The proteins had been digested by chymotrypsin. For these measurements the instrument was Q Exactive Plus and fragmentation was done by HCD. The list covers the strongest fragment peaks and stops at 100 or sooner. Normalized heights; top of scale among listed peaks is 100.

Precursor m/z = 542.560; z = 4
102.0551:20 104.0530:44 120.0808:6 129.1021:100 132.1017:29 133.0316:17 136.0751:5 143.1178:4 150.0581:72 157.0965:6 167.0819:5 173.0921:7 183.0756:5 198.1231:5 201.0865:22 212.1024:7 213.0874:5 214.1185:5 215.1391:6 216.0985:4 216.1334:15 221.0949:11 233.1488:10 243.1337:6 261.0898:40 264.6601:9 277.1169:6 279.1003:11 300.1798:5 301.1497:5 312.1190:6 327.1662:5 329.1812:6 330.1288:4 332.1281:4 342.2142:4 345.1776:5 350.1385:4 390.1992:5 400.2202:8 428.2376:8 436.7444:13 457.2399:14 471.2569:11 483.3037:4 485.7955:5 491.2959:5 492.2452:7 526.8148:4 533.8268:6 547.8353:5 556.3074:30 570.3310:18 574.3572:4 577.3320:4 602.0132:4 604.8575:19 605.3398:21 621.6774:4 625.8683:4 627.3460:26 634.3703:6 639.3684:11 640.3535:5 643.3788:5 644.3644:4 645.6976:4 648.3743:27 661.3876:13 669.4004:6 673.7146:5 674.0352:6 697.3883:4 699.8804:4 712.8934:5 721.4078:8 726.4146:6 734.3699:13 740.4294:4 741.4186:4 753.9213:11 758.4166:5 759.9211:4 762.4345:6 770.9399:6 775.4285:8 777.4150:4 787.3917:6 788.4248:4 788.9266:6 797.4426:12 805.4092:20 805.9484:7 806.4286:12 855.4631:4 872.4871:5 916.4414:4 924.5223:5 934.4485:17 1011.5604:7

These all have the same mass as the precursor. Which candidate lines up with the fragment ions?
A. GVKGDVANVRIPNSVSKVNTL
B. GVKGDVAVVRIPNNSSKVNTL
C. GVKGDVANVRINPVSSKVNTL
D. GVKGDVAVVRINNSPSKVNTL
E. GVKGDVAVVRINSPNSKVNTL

Answer: E
Per candidate, the matched b and y ions number 13 for A, 17 for B, 13 for C, 18 for D and 22 for E.

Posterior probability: 99%
Peak identities: 129.1021 a2 | 132.1017 y1 | 157.0965 b2 | 198.1231 SK-H2O internal | 212.1024 PN internal | 214.1185 VN internal | 215.1391 y2-H2O | 216.0985 NT internal | 216.1334 SK internal | 233.1488 y2 | 301.1497 KGD internal | 329.1812 y3-H2O | 342.2142 b4 | 400.2202 VKGD internal | 436.7444 y8²⁺ | 457.2399 b5 | 471.2569 y9-H2O²⁺ | 483.3037 VRIN internal | 491.2959 b10²⁺ | 547.8353 b11²⁺ | 556.3074 b6 | 574.3572 y5 | 604.8575 b12²⁺ | 627.3460 b7 | 639.3684 b13-H2O²⁺ | 643.3788 y6-H2O | 644.3644 y6-NH3 | 645.6976 b19³⁺ | 648.3743 b13²⁺ | 661.3876 y6 | 712.8934 y13-NH3²⁺ | 721.4078 y13²⁺ | 726.4146 b8 | 753.9213 b15²⁺ | 762.4345 y14-NH3²⁺ | 770.9399 y14²⁺ | 775.4285 y7 | 788.4248 b16-H2O²⁺ | 788.9266 b16-NH3²⁺ | 797.4426 b16²⁺ | 855.4631 y8-NH3 | 872.4871 y8